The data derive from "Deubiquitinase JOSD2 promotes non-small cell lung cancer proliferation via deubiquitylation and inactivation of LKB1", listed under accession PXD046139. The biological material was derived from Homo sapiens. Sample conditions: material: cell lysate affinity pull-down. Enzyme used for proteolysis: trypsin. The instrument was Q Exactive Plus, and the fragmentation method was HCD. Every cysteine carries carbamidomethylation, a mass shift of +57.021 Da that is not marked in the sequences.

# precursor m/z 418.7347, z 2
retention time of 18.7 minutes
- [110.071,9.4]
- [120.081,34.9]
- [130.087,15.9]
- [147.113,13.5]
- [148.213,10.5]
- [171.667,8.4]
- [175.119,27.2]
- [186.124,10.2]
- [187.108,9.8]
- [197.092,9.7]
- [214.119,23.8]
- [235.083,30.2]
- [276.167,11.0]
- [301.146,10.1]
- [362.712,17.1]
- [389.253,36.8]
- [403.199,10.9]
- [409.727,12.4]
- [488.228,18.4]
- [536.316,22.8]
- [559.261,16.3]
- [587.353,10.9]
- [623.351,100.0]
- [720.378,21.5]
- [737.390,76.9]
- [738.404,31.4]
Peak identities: 175.119 [y1 +R] | 276.167 [y2 +T] | 389.253 [y3 +L] | 536.316 [y4 +F] | 623.351 [y5 +S] | 737.390 [y6 +N] | 214.119 [b2 +VN] | 301.146 [b3 +S] | 720.378 [y6-NH3] | 197.092 [b2-NH3] | 186.124 [a2] | 409.727 [precursor-H2O++] | 120.081 [imm(F)]
Matches:
1) VNSFLTR (99%)
Modifications: none
Molecular formula: C37H61N11O11
Intensity explained: 66%
Cleavages seen: 6 of 6
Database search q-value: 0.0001
Protein match: DNA cross-link repair 1A protein (DCLRE1A, Q6PJP8)
Residues: 362-368
Taxon: Homo sapiens
Neutral mass: 835.455 Da
Residues the ladder does not order: none